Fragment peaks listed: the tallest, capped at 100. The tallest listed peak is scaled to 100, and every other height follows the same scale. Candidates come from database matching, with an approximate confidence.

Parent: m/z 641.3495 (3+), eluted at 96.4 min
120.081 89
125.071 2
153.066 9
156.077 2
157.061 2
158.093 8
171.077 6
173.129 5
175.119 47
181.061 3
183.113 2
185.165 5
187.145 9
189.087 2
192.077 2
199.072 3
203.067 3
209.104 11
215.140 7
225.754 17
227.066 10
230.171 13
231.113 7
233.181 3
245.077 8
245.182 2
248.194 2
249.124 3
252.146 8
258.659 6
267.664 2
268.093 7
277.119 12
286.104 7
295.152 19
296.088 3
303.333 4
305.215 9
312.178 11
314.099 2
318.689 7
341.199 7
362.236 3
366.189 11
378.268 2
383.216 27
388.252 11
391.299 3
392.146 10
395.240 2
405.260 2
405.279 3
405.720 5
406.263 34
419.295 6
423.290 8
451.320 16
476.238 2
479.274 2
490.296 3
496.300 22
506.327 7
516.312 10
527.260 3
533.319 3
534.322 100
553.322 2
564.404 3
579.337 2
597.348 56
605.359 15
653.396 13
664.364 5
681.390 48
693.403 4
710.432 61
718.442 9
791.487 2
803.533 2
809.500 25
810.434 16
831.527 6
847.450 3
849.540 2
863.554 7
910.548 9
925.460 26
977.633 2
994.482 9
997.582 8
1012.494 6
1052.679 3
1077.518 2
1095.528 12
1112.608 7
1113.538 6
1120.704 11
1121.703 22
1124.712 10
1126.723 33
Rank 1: (tmtpro)-TQFEDSTVLTIAHR (0.99)
Modified residues: a TMTpro tag on the N-terminus
Chemical formula: C78[13C]7H137N21[15N]2O27
Theoretical neutral mass: 1921.0230 Da
Measured neutral mass: 1921.027 Da
Explained peaks:
  120.081 F immonium
  158.093 y1-NH3
  171.077 ST-H2O internal
  175.119 y1
  187.145 LT-CO internal
  189.087 ST internal
  203.067 DS internal
  209.104 AH internal
  215.140 LT internal
  227.066 ED-H2O internal
  245.077 ED internal
  249.124 FE-CO internal
  277.119 FE internal
  295.152 y2-NH3
  305.215 cleaved tag
  312.178 y2
  366.189 y3-NH3
  378.268 a1
  383.216 y3
  392.146 FED internal
  406.263 b1
  479.274 y4-NH3
  496.300 y4
  506.327 a2
  516.312 b2-H2O
  534.322 b2
  579.337 y5-H2O
  597.348 y5
  653.396 a3
  664.364 b3-NH3
  681.390 b3
  693.403 y6-NH3
  710.432 y6
  791.487 y7-H2O
  809.500 y7
  810.434 b4
  910.548 y8
  925.460 b5
  994.482 b6-H2O
  997.582 y9
  1012.494 b6
  1095.528 b7-H2O
  1112.608 y10
  1113.538 b7

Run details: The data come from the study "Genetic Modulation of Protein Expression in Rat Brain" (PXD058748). This sample is of Rattus norvegicus origin. The peptides result from digestion with trypsin. Data were collected with HCD fragmentation on Orbitrap Fusion.